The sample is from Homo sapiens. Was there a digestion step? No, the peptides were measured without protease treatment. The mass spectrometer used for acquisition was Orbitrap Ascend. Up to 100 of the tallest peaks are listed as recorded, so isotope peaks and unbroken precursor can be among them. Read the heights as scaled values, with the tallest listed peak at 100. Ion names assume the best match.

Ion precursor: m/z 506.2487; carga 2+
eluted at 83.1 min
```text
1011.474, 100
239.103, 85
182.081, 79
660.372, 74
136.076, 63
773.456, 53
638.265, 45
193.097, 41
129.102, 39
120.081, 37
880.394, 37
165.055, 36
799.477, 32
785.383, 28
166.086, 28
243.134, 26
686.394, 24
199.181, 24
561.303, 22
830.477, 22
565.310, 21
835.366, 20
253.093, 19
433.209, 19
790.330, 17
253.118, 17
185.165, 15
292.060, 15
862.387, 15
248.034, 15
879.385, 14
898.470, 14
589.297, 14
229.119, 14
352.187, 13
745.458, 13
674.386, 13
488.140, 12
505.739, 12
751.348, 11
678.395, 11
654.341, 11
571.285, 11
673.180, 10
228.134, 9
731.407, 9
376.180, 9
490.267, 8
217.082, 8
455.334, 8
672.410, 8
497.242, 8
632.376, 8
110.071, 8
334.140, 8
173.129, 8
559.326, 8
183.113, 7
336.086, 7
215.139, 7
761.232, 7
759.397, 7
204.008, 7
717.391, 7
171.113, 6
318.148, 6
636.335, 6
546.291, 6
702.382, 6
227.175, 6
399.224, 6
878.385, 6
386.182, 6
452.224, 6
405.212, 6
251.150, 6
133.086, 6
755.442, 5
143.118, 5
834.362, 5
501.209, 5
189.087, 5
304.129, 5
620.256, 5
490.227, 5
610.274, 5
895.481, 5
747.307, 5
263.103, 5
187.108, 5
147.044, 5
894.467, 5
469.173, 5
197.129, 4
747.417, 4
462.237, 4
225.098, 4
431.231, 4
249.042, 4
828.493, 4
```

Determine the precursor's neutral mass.
1010.483 Da, which is the difference m/z − 1.00728 multiplied by 2.

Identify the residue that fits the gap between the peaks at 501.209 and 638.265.
Spacing 137.056 -> histidine (H), residue mass 137.059.

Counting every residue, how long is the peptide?
It contains 8 residues.

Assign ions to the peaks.
759.397 y6, 253.093 b2, 501.209 b4, 638.265 b5, 751.348 b6, 376.180 b6++, 880.394 b7, 243.134 y2-H2O, 620.256 b5-H2O, 862.387 b7-H2O, 225.098 a2, 610.274 a5, 497.242 parent-H2O++, 110.071 imm. H, 120.081 imm. F

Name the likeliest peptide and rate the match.
DHTFHLEL (95%)

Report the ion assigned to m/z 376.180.
What appears at m/z 376.180 is b6++, namely the first 6 residues (DHTFHL), charge 2+.

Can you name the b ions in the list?
b2, b4, b5, b6 and b7.